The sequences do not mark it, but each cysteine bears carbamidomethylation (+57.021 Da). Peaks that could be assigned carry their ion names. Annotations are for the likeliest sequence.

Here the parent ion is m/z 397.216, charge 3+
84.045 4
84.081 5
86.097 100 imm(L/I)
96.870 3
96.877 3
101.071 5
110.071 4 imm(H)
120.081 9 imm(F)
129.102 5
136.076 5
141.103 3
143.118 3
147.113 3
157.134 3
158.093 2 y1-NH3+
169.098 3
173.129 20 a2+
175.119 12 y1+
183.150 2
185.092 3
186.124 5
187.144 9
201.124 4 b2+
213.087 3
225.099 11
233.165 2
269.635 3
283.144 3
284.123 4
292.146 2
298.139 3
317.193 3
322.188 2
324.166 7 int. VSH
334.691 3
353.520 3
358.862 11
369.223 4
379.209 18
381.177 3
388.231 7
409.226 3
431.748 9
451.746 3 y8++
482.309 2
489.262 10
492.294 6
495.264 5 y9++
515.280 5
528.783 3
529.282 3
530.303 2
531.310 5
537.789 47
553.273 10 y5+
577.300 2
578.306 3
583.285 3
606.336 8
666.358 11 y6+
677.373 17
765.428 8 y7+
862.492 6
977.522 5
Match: TVSHVLGSFSR, probability 99%
Formula: C52H84N16O16 | Calculated mass: 1188.6251 Da | Share of listed intensity explained: 41% | Bond coverage: 6 of 10

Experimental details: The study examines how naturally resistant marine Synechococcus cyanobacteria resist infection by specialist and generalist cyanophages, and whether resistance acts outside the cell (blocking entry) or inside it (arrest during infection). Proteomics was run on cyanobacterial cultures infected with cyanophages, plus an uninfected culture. Conditions of this sample: organism: Synechococcus; treatment: cyanophage infection. Proteins were subjected to digestion with trypsin. Fragment spectra were generated by HCD and measured on Q Exactive.